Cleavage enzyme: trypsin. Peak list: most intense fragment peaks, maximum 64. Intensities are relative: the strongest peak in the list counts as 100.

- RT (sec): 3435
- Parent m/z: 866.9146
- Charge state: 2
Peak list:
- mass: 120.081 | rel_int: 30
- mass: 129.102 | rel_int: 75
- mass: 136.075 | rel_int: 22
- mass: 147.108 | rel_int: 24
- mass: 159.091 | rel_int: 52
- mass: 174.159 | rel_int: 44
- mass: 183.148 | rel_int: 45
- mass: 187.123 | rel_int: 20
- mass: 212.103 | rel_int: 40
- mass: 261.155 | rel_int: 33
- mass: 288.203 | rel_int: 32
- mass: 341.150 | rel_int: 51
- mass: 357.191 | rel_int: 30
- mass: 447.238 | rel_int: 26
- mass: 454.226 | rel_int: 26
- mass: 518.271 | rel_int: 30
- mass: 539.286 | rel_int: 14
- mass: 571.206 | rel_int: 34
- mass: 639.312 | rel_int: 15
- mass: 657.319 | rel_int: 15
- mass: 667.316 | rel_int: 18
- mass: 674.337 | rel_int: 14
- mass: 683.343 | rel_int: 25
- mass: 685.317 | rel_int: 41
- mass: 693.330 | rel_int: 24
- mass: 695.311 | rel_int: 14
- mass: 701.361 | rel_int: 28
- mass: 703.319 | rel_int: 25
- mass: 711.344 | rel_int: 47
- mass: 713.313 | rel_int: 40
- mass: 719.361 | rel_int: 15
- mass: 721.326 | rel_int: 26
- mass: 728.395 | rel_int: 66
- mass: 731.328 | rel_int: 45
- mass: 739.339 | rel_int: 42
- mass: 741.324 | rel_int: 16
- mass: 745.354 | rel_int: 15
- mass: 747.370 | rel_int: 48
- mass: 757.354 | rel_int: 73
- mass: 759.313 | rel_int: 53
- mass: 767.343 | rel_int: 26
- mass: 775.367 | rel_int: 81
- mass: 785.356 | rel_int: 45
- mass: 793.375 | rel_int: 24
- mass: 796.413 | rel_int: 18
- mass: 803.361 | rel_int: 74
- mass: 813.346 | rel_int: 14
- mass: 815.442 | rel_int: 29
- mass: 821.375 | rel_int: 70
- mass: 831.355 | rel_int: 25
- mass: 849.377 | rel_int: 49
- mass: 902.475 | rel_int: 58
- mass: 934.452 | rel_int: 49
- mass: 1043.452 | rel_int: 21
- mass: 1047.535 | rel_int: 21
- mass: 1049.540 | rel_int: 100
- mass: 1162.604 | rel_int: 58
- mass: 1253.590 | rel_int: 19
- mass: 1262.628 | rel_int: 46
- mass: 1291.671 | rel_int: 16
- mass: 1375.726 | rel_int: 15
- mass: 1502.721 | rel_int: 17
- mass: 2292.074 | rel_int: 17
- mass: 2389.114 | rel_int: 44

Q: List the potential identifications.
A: DDPNELFSSPIAWNK
Match confidence: almost certain

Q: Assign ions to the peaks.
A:
| m/z | ion |
|---|---|
| 120.081 | Imm-F |
| 129.102 | y1-H2O |
| 159.091 | Imm-W |
| 261.155 | y2 |
| 447.238 | y3 |
| 454.226 | internal PNEL |
| 518.271 | y4 |
| 571.206 | b5 |
| 803.361 | a7 |
| 813.346 | b7-H2O |
| 815.442 | y7 |
| 831.355 | b7 |
| 902.475 | y8 |
| 1049.540 | y9 |
| 1162.604 | y10 |
| 1291.671 | y11 |